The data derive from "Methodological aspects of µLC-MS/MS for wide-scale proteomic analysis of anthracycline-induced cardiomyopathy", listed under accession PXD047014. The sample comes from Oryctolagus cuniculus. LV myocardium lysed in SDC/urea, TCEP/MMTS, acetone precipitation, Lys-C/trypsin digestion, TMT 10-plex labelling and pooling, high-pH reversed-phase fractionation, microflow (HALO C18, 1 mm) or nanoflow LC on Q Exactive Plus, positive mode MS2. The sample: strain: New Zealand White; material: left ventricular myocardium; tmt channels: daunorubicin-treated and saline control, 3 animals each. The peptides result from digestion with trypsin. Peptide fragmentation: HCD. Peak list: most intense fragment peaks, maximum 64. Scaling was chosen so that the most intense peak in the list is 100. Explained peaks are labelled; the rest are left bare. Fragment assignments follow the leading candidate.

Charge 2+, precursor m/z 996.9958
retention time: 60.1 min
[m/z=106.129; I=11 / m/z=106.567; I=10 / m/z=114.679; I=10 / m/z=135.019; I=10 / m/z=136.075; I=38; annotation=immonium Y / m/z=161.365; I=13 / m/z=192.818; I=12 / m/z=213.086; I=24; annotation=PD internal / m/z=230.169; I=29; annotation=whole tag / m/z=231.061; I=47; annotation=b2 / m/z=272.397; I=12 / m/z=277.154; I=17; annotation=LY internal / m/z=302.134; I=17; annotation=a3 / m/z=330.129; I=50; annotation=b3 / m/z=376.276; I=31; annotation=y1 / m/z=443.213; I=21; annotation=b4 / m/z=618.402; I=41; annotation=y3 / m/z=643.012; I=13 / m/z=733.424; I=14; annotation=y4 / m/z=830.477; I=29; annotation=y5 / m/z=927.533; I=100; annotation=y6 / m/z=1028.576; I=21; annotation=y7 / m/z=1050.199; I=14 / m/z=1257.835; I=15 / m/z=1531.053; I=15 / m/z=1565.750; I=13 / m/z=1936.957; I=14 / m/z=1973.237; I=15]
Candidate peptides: {"DDVLYETETPPDLEK(+229.16)": 0.99}
Modifications: a TMT 6/10/11-plex tag on K15 | Precursor error: -0.4 ppm | Share of listed intensity explained: 73% | Bond coverage: 9 of 14 | Source protein: Myomesin 2 (MYOM2, G1T4T6) | Position in protein: 1116-1130 | Taxon: Oryctolagus cuniculus | Neutral mass: 1991.977 Da | Order not fixed by the main ion series: Y5-E8, L13-E14